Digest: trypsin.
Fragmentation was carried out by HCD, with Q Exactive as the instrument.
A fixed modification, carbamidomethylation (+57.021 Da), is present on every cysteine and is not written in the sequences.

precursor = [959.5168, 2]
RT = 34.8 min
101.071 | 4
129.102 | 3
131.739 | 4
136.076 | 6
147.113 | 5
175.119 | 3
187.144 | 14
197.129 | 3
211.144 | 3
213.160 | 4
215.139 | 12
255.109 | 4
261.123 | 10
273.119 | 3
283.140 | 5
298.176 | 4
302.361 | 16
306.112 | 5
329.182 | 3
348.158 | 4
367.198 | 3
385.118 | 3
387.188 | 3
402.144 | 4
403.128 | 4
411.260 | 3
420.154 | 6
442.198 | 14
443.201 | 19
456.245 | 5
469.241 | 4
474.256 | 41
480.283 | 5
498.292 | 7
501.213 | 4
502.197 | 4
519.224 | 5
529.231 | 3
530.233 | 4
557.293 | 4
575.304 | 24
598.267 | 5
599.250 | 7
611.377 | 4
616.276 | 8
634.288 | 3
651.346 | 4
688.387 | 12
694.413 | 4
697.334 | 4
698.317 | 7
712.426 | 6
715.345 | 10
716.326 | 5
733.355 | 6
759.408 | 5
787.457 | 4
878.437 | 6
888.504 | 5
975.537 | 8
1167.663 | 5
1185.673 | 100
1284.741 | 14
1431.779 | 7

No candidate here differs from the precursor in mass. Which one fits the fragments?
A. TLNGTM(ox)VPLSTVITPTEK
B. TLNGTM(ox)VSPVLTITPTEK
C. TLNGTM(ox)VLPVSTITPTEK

A fits best. A count of matched b and y ions gives 14 for A, 11 for B and 12 for C.

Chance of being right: 99%
Fragment ions:
| m/z | ion |
|---|---|
| 129.102 | y1-H2O |
| 147.113 | y1 |
| 187.144 | a2 |
| 197.129 | b2-H2O |
| 211.144 | internal-PL |
| 213.160 | internal-VI |
| 215.139 | b2 |
| 255.109 | internal-NGT-H2O |
| 273.119 | internal-NGT |
| 298.176 | internal-PLS |
| 306.112 | internal-GTM(ox) |
| 329.182 | b3 |
| 348.158 | internal-TM(ox)V |
| 411.260 | internal-VITP |
| 420.154 | internal-NGTM(ox) |
| 456.245 | y4-H2O |
| 469.241 | b5-H2O |
| 474.256 | y4 |
| 498.292 | internal-PLSTV |
| 557.293 | y5-H2O |
| 575.304 | y5 |
| 611.377 | internal-PLSTVI |
| 616.276 | b6-H2O |
| 634.288 | b6 |
| 688.387 | y6 |
| 715.345 | b7-H2O |
| 716.326 | b7-NH3 |
| 733.355 | b7 |
| 787.457 | y7 |
| 888.504 | y8 |
| 975.537 | y9 |
| 1167.663 | y11-H2O |
| 1185.673 | y11 |
| 1284.741 | y12 |
| 1431.779 | y13 |